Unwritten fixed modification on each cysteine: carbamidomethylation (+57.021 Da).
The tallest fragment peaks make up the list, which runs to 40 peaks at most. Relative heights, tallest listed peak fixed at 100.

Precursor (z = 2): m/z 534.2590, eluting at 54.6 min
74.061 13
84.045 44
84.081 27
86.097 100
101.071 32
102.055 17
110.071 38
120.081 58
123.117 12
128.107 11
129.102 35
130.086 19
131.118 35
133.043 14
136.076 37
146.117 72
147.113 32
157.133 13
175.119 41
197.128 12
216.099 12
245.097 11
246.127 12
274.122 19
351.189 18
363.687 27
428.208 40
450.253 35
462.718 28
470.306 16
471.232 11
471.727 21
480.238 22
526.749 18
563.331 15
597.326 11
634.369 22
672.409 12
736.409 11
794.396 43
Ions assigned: [(84.045, "Imm-Q-17"), (86.097, "Imm-L/I"), (101.071, "Imm-Q"), (120.081, "Imm-F"), (133.043, "Imm-C(cam)"), (175.119, "y1"), (246.127, "a2"), (274.122, "b2"), (563.331, "y4"), (634.369, "y5"), (794.396, "y6")]
Possible identities:
1. LCCALFQR - very high, 99%
Mods: only the fixed ones | Formula: C45H74N14O12S2 | Calculated monoisotopic mass: 1066.5052 Da | Intensity explained: 38% | Cleavages seen: 4 of 7 | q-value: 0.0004 | Protein match: Kinesin-like protein KIF13A (Kif13a, Q9EQW7) | Precursor neutral mass: 1066.503 Da

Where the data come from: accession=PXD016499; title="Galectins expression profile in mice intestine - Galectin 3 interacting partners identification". Source organism: Mus musculus. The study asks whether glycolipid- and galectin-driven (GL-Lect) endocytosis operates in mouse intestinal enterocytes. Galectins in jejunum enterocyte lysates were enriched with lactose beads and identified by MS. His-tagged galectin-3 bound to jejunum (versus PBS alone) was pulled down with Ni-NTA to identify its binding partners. The sample: strain: C57BL/6; material: jejunum enterocytes. Digestion of the proteins employed trypsin. Peptide fragmentation: HCD.